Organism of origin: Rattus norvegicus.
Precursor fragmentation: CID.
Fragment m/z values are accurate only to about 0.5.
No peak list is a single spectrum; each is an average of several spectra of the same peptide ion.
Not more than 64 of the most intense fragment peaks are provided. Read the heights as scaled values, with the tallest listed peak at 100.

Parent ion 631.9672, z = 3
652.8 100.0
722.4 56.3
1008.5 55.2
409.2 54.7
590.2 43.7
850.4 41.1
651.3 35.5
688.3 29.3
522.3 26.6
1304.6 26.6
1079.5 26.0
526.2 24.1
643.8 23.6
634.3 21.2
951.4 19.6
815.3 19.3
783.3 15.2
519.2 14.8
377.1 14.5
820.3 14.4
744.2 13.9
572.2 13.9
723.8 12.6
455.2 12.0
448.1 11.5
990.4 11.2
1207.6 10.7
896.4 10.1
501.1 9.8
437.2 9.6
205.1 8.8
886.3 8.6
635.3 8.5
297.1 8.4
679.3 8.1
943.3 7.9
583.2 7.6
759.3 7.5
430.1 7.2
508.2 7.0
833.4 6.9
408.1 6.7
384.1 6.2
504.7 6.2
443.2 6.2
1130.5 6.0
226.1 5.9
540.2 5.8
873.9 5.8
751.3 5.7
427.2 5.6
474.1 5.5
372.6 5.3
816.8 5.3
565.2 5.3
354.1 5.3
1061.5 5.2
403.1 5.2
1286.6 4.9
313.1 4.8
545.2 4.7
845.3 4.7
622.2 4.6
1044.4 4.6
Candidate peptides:
  M[Oxidation]GGDAAAPGAAGTQAELPHR - 99%
Modified residues: oxidation on M1; Elemental formula: C77H124N26O28S; Matched intensity: 83%; Bonds covered: 17 of 19; Source protein: Protein ERGIC-53 (Lman1, Q62902); Protein positions: 33-52; Species: Rattus norvegicus; Residues whose order the peaks leave open: P18-R20
Fragment assignments:
  205.1 b2
  377.1 b4
  408.1 b10^2
  409.2 y3
  430.1 b5-H2O
  448.1 b5
  501.1 b6-H2O
  504.7 y9^2
  519.2 b6
  522.3 y4
  540.2 y10^2
  572.2 b7-H2O
  590.2 b7
  622.2 b15^2
  634.3 y5-NH3
  635.3 y5-NH3 iso1
  643.8 y13-H2O^2
  651.3 y5
  652.8 y13^2
  679.3 y14-H2O^2
  688.3 y14^2
  722.4 y6
  723.8 y15^2
  744.2 b9
  759.3 y16^2
  783.3 b18-H2O^2 or b18-NH3^2
  815.3 b10
  816.8 y17^2
  833.4 y7-NH3
  845.3 y18^2
  850.4 y7
  873.9 y19^2
  886.3 b11
  943.3 b12
  951.4 y8
  990.4 y9-H2O
  1008.5 y9
  1044.4 b13
  1061.5 y10-H2O
  1079.5 y10
  1207.6 y12
  1286.6 y13-H2O
  1304.6 y13